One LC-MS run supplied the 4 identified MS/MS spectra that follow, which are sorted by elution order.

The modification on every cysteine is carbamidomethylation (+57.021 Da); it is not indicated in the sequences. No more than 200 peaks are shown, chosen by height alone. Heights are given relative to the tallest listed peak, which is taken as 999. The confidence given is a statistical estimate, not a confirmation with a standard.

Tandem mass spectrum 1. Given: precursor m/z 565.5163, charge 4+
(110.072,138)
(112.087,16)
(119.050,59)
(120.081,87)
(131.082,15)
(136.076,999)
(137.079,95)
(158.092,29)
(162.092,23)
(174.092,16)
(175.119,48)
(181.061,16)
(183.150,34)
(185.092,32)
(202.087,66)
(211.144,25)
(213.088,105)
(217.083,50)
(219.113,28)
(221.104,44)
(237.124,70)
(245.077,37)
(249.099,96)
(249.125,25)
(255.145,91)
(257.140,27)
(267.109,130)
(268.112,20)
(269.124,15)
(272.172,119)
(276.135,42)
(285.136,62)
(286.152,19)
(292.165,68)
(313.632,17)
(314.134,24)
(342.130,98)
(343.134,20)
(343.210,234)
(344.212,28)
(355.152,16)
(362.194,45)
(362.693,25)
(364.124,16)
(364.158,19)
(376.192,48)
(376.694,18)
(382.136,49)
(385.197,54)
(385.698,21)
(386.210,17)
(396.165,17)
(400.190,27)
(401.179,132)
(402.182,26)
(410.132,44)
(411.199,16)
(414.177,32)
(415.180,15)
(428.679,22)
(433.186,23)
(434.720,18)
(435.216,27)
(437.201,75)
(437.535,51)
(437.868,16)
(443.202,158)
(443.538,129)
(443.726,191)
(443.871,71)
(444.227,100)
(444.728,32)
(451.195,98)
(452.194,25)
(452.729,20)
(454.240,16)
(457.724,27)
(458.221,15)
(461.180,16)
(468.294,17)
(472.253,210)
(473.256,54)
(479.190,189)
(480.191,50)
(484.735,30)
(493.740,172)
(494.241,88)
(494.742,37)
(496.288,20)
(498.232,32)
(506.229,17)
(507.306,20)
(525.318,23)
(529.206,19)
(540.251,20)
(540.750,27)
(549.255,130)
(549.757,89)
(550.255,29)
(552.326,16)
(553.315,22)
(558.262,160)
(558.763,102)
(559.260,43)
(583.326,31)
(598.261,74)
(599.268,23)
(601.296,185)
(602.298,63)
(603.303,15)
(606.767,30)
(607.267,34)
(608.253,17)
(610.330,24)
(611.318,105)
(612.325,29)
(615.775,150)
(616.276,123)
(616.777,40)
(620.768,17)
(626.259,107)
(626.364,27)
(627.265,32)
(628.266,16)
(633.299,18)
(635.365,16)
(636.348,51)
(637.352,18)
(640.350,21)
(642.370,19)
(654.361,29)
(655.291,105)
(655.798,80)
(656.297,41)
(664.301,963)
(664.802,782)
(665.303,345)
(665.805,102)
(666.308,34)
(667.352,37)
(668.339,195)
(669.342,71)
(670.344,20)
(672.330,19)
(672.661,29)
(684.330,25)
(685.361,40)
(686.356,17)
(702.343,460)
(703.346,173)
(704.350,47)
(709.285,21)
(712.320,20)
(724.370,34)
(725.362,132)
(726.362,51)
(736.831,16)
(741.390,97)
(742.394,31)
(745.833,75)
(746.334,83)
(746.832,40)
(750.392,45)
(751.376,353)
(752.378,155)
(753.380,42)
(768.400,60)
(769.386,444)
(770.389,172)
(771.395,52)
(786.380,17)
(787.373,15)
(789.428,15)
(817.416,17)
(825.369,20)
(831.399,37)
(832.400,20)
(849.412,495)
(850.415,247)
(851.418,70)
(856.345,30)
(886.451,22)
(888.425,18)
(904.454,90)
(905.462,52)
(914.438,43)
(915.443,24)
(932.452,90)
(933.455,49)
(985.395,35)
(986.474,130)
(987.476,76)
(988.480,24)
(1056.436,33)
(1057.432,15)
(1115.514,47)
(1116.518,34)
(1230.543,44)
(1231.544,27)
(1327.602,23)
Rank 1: DQ[+0.9840]RPLGTYPDEHFTEEAPR, 99%
Error: +5.4 ppm
Matched intensity: 82%
Cleavages seen: 17 of 18
Order not fixed by the main ion series: D1-Q2
Peak identities: 136.076 -> immonium Y, 664.301 -> y11++, 664.802 -> y11++ isotope, 849.412 -> y7, 702.343 -> y6, 769.386 -> b7, 751.376 -> b7-H2O, 665.303 -> y11++ 2nd isotope, 850.415 -> y7 isotope, 343.210 -> y3, 472.253 -> y4, 668.339 -> b6, 479.190 -> PDEH internal, 601.296 -> y5, 703.346 -> y6 isotope, 493.740 -> y8++, 770.389 -> b7 isotope, 558.262 -> y9++, 443.202 -> y11+++, 752.378 -> b7-H2O isotope, 615.775 -> y10++, 110.072 -> immonium H, 401.179 -> b3, 267.109 -> EH internal, 986.474 -> y8, 549.255 -> y9-H2O++, 443.538 -> y11+++ isotope, 616.276 -> y10++ isotope, 272.172 -> y2, 626.259 -> PDEHF internal, 611.318 -> b5, 655.291 -> y11-H2O++, 213.088 -> PD internal, 558.763 -> y9++ isotope, 665.805 -> y11++ 3rd isotope, 342.130 -> PDE internal, 741.390 -> a7, 249.099 -> EH-H2O internal, 137.079 -> immonium Y isotope, 255.145 -> y2-NH3, 904.454 -> a8, 932.452 -> b8, 549.757 -> y9-H2O++ isotope, 494.241 -> y8++ isotope, 120.081 -> immonium F, 746.334 -> y12++ isotope, 655.798 -> y11-H2O++ isotope, 987.476 -> y8 isotope, 745.833 -> y12++, 669.342 -> b6 isotope, 443.871 -> y11+++ 2nd isotope, 851.418 -> y7 2nd isotope, 602.298 -> y5 isotope, 285.136 -> HF internal, 473.256 -> y4 isotope, 385.197 -> b7++, 771.395 -> b7 2nd isotope, 905.462 -> a8 isotope, 480.191 -> PDEH internal isotope, 217.083 -> a2, 382.136 -> DEH internal, 933.455 -> b8 isotope, 175.119 -> y1, 376.192 -> b7-H2O++, 704.350 -> y6 2nd isotope, 1115.514 -> y9, 1230.543 -> y10, 559.260 -> y9++ 2nd isotope, 914.438 -> b8-H2O, 753.380 -> b7-H2O 2nd isotope, 656.297 -> y11-H2O++ 2nd isotope, 616.777 -> y10++ 2nd isotope, 746.832 -> y12++ 2nd isotope, 245.077 -> b2, 494.742 -> y8++ 2nd isotope, 831.399 -> y7-H2O, 183.150 -> PL-CO internal, 607.267 -> y10-NH3++, 1116.518 -> y9 isotope, 627.265 -> PDEHF internal isotope, 185.092 -> PD-CO internal, 414.177 -> EHF internal, 498.232 -> b4, 742.394 -> a7 isotope, 484.735 -> y8-H2O++, 606.767 -> y10-H2O++, 612.325 -> b5 isotope, 550.255 -> y9-H2O++ 2nd isotope, 158.092 -> y1-NH3, 672.661 -> y17+++ isotope, 344.212 -> y3 isotope, 457.724 -> b8-H2O++, 257.140 -> HF-CO internal, 1231.544 -> y10 isotope, 402.182 -> b3 isotope, 684.330 -> y6-H2O, 211.144 -> PL internal, 249.125 -> FT internal, 988.480 -> y8 2nd isotope, 915.443 -> b8-H2O isotope, 1327.602 -> y11, 385.698 -> b7++ isotope, 343.134 -> PDE internal isotope, 670.344 -> b6 2nd isotope, 832.400 -> y7-H2O isotope, 268.112 -> EH internal isotope, 496.288 -> Q[+0.9840]RPL internal, 529.206 -> DEHF internal, 286.152 -> Q[+0.9840]R internal, 672.330 -> y17+++, 376.694 -> b7-H2O++ isotope, 396.165 -> EHF-H2O internal, 364.124 -> DEH-H2O internal, 628.266 -> PDEHF internal 2nd isotope, 736.831 -> y12-H2O++, 112.087 -> immonium R-NH3, 454.240 -> y4-H2O, 415.180 -> EHF internal isotope, 603.303 -> y5 2nd isotope

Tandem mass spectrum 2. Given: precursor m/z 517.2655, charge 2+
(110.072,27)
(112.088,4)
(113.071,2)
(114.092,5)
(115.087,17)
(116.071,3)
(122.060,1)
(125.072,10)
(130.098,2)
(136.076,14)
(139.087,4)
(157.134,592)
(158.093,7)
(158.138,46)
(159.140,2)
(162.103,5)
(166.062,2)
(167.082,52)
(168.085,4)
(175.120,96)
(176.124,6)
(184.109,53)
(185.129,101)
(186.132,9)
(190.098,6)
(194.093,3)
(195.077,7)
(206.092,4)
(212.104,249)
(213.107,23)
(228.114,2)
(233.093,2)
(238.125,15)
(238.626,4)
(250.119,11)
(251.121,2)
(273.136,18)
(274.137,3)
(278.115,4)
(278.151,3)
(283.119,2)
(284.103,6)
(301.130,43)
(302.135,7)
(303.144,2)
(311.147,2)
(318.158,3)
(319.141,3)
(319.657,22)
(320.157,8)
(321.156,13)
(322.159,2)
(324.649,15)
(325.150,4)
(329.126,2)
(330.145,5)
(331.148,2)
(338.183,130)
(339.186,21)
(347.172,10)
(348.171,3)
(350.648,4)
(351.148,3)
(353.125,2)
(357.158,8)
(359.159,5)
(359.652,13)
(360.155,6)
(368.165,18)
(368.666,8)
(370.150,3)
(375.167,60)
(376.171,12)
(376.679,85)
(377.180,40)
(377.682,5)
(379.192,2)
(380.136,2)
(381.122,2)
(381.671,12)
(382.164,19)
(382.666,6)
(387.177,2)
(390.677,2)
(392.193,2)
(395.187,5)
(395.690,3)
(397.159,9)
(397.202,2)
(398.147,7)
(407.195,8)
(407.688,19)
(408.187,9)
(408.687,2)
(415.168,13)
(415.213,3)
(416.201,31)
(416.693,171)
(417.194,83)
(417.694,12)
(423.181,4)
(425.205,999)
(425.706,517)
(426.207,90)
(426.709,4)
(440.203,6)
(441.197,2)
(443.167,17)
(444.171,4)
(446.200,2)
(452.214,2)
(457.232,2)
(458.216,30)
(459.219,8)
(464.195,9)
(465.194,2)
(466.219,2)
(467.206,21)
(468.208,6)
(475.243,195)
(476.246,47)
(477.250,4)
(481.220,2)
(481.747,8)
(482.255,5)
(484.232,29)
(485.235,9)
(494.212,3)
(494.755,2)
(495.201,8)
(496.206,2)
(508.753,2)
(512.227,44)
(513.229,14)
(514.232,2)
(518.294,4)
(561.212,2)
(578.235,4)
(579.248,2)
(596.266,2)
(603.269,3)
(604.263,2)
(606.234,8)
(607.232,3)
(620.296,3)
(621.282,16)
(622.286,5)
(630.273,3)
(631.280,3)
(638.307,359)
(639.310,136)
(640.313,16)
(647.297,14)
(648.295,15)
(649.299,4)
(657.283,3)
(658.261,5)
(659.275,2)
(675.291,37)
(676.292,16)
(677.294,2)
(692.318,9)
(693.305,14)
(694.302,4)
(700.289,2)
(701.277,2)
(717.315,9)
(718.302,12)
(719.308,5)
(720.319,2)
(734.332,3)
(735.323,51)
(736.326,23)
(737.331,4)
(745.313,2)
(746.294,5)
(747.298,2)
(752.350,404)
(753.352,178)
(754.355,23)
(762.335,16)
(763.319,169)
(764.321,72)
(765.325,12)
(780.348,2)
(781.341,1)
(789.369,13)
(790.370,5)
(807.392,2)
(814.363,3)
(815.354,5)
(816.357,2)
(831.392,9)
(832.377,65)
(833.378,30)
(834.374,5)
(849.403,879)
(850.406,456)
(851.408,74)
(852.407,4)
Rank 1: AIPNYHYR, 99%
Error: +2.3 ppm
Matched intensity: 87%
Cleavages seen: 7 of 7
Order not fixed by the main ion series: none
Peak identities: 425.205 -> y6++, 849.403 -> y6, 157.134 -> a2, 425.706 -> y6++ isotope, 850.406 -> y6 isotope, 752.350 -> y5, 638.307 -> y4, 212.104 -> PN internal, 475.243 -> y3, 753.352 -> y5 isotope, 416.693 -> y6-NH3++, 639.310 -> y4 isotope, 338.183 -> y2, 185.129 -> b2, 175.120 -> y1, 426.207 -> y6++ 2nd isotope, 376.679 -> y5++, 417.194 -> y6-NH3++ isotope, 851.408 -> y6 2nd isotope, 832.377 -> y6-NH3, 375.167 -> PNY internal, 184.109 -> PN-CO internal, 735.323 -> y5-NH3, 476.246 -> y3 isotope, 158.138 -> a2 isotope, 512.227 -> PNYH internal, 301.130 -> YH internal, 377.180 -> y5++ isotope, 675.291 -> PNYHY internal, 833.378 -> y6-NH3 isotope, 458.216 -> y3-NH3, 110.072 -> immonium H, 213.107 -> PN internal isotope, 736.326 -> y5-NH3 isotope, 754.355 -> y5 2nd isotope, 319.657 -> y4++, 339.186 -> y2 isotope, 273.136 -> YH-CO internal, 368.165 -> y5-NH3++, 676.292 -> PNYHY internal isotope, 621.282 -> y4-NH3, 640.313 -> y4 2nd isotope, 136.076 -> immonium Y, 513.229 -> PNYH internal isotope, 321.156 -> y2-NH3, 417.694 -> y6-NH3++ 2nd isotope, 376.171 -> PNY internal isotope, 250.119 -> NY-CO internal, 186.132 -> b2 isotope, 464.195 -> YHY internal, 320.157 -> y4++ isotope, 459.219 -> y3-NH3 isotope, 368.666 -> y5-NH3++ isotope, 481.747 -> y7++, 158.093 -> y1-NH3, 302.135 -> YH internal isotope, 176.124 -> y1 isotope, 377.682 -> y5++ 2nd isotope, 622.286 -> y4-NH3 isotope, 426.709 -> y6++ 3rd isotope, 112.088 -> immonium R-NH3, 477.250 -> y3 2nd isotope, 578.235 -> NYHY internal, 278.115 -> NY internal, 737.331 -> y5-NH3 2nd isotope, 852.407 -> y6 3rd isotope, 620.296 -> y4-H2O, 274.137 -> YH-CO internal isotope, 465.194 -> YHY internal isotope, 322.159 -> y2-NH3 isotope, 677.294 -> PNYHY internal 2nd isotope, 457.232 -> y3-H2O, 251.121 -> NY-CO internal isotope, 159.140 -> a2 2nd isotope, 514.232 -> PNYH internal 2nd isotope, 311.147 -> y4-NH3++, 508.753 -> prec-NH3++

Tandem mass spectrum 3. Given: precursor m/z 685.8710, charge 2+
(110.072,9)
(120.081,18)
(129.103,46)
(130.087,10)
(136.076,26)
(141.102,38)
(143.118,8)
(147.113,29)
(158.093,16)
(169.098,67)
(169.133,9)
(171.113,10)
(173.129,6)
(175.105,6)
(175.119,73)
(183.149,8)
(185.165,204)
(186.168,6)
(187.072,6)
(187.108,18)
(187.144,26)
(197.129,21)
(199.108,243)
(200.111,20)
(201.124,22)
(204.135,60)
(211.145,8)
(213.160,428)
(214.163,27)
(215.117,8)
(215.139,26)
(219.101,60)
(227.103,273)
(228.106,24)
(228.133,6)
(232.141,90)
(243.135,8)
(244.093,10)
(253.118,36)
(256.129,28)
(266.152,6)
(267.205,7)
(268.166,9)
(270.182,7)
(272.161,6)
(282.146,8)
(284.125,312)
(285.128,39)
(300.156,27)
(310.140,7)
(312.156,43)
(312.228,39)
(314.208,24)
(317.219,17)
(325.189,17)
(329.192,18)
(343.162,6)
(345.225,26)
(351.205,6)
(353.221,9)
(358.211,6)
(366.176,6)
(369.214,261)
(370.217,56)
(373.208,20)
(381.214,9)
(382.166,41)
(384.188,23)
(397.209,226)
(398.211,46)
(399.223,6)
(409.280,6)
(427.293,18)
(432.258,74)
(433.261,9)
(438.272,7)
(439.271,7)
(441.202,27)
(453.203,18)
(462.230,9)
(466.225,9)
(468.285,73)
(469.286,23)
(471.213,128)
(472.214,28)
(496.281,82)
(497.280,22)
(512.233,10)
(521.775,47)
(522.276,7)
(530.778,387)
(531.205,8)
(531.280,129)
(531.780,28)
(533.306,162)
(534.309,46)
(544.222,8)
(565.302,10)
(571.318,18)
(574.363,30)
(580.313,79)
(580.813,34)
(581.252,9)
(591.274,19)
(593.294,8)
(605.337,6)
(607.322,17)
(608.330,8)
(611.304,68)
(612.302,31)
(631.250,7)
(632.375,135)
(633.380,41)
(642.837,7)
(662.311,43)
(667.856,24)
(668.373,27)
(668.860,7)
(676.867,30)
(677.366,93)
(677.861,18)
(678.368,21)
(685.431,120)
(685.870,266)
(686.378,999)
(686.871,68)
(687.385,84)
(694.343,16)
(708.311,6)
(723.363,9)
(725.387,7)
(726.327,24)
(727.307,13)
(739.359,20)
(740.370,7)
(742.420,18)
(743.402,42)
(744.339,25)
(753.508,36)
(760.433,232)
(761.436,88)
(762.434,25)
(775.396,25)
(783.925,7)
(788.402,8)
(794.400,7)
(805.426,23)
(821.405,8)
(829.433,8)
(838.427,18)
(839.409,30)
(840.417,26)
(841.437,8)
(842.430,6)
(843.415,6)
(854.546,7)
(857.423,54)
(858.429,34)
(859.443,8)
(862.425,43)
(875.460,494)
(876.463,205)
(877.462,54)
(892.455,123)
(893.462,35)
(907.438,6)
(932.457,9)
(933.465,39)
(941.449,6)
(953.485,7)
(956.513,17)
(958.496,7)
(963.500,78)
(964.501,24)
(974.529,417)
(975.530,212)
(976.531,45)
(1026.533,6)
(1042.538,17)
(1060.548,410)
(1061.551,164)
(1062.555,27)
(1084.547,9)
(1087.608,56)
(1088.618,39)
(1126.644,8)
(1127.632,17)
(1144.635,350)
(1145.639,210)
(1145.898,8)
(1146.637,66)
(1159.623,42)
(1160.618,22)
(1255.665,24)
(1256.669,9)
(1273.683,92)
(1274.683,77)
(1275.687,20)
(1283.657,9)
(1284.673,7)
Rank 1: PEGLVDQVTSIGR, 99%
Error: +5.3 ppm
Matched intensity: 56%
Cleavages seen: 12 of 12
Order not fixed by the main ion series: none
Peak identities: 875.460 -> y8, 213.160 -> LV internal, 974.529 -> y9, 1144.635 -> y11, 284.125 -> b3, 227.103 -> b2, 685.870 -> prec++, 369.214 -> a4, 199.108 -> a2, 760.433 -> y7, 397.209 -> b4, 975.530 -> y9 isotope, 1145.639 -> y11 isotope, 876.463 -> y8 isotope, 185.165 -> LV-CO internal, 533.306 -> y5, 632.375 -> y6, 1273.683 -> y12, 232.141 -> y2, 761.436 -> y7 isotope, 496.281 -> b5, 1274.683 -> y12 isotope, 432.258 -> y4, 468.285 -> a5, 175.119 -> y1, 611.304 -> b6, 1146.637 -> y11 2nd isotope, 1087.608 -> y10, 370.217 -> a4 isotope, 877.462 -> y8 2nd isotope, 534.309 -> y5 isotope, 398.211 -> b4 isotope, 976.531 -> y9 2nd isotope, 743.402 -> y7-NH3, 633.380 -> y6 isotope, 1088.618 -> y10 isotope, 285.128 -> b3 isotope, 612.302 -> b6 isotope, 676.867 -> prec-H2O++, 256.129 -> a3, 300.156 -> EGL internal, 214.163 -> LV internal isotope, 345.225 -> y3, 762.434 -> y7 2nd isotope, 228.106 -> b2 isotope, 1255.665 -> y12-H2O, 469.286 -> a5 isotope, 201.124 -> VT internal, 497.280 -> b5 isotope, 739.359 -> b7, 200.111 -> a2 isotope, 1275.687 -> y12 2nd isotope, 742.420 -> y7-H2O, 838.427 -> b8, 956.513 -> y9-H2O, 158.093 -> y1-NH3, 244.093 -> DQ internal, 171.113 -> GL internal, 433.261 -> y4 isotope, 1256.669 -> y12-H2O isotope, 593.294 -> b6-H2O, 215.117 -> y2-NH3, 143.118 -> GL-CO internal, 282.146 -> EGL-H2O internal, 821.405 -> b8-NH3, 270.182 -> GLV internal, 343.162 -> VDQ internal, 187.072 -> EG internal, 399.223 -> EGLV internal, 173.129 -> VT-CO internal, 186.168 -> LV-CO internal isotope, 228.133 -> QV internal

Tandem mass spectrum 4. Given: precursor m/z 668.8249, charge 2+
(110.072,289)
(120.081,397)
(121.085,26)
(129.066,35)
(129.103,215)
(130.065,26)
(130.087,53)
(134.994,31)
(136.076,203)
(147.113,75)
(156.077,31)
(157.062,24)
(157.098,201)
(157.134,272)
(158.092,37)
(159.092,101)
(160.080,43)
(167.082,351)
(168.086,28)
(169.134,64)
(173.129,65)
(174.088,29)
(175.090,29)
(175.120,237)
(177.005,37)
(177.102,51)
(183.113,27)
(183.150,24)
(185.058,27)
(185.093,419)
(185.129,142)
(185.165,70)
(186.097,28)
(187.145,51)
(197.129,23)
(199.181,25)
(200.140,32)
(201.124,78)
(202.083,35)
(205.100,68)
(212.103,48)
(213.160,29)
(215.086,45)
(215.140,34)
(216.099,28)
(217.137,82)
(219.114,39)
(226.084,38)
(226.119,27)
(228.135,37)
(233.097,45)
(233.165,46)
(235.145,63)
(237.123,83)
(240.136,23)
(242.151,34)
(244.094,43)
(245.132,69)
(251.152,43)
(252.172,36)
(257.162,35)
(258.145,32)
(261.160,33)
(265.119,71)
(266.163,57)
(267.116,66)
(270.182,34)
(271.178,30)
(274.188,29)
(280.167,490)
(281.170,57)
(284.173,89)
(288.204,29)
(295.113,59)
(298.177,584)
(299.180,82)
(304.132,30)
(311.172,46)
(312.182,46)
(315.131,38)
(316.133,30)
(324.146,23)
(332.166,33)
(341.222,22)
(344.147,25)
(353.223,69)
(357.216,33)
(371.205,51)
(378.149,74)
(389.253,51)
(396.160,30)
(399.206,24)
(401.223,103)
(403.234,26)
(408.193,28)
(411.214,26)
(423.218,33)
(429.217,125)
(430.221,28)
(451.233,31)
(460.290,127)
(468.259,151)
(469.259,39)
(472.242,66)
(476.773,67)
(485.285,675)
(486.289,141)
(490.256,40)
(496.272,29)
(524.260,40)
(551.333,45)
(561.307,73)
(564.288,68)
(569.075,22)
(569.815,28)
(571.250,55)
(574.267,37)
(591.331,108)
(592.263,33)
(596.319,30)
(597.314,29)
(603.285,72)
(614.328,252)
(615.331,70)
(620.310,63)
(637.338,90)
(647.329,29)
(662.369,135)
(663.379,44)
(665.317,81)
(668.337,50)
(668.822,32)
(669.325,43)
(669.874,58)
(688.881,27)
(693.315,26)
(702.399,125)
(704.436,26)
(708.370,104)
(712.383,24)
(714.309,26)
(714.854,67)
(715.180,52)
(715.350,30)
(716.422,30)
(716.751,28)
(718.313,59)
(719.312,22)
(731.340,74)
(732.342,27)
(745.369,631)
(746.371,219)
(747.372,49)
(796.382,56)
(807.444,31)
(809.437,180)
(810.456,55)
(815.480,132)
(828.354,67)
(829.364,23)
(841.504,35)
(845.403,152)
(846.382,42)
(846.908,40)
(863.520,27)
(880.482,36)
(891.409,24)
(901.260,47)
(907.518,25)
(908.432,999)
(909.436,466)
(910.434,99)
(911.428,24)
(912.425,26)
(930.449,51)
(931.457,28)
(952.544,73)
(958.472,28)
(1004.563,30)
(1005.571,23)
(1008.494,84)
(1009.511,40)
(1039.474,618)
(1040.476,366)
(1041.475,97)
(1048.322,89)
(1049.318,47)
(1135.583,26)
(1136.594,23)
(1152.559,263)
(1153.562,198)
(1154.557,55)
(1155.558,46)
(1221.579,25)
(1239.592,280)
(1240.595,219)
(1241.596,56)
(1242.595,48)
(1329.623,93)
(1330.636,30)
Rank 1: PSLMYMEPNVR, 99%
Error: +2.8 ppm
Matched intensity: 56%
Cleavages seen: 9 of 10
Order not fixed by the main ion series: P8-N9
Peak identities: 908.432 -> y7, 485.285 -> y4, 745.369 -> y6, 1039.474 -> y8, 298.177 -> b3, 280.167 -> b3-H2O, 909.436 -> y7 isotope, 185.093 -> b2, 1040.476 -> y8 isotope, 167.082 -> b2-H2O, 1239.592 -> y10, 1152.559 -> y9, 614.328 -> y5, 175.120 -> y1, 746.371 -> y6 isotope, 1240.595 -> y10 isotope, 136.076 -> immonium Y, 157.098 -> a2, 1153.562 -> y9 isotope, 468.259 -> y4-NH3, 486.289 -> y4 isotope, 429.217 -> b4, 401.223 -> a4, 910.434 -> y7 2nd isotope, 1041.475 -> y8 2nd isotope, 299.180 -> b3 isotope, 217.137 -> LM-CO internal, 201.124 -> SL internal, 615.331 -> y5 isotope, 245.132 -> LM internal, 267.116 -> MY-CO internal, 173.129 -> SL-CO internal, 295.113 -> MY internal, 281.170 -> b3-H2O isotope, 1241.596 -> y10 2nd isotope, 1154.557 -> y9 2nd isotope, 371.205 -> y3-NH3, 747.372 -> y6 2nd isotope, 212.103 -> PN internal, 1242.595 -> y10 3rd isotope, 1155.558 -> y9 3rd isotope, 311.172 -> PNV internal, 669.325 -> prec++ isotope, 469.259 -> y4-NH3 isotope, 158.092 -> y1-NH3, 574.267 -> b5-H2O, 257.162 -> y2-NH3, 270.182 -> a3, 332.166 -> SLM internal, 668.822 -> prec++, 596.319 -> y5-H2O, 274.188 -> y2, 430.221 -> b4 isotope, 168.086 -> b2-H2O isotope, 186.097 -> b2 isotope, 183.113 -> SL-H2O internal, 1221.579 -> y10-H2O, 891.409 -> y7-NH3

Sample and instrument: This sample is of Homo sapiens origin. The data were collected using HCD fragmentation.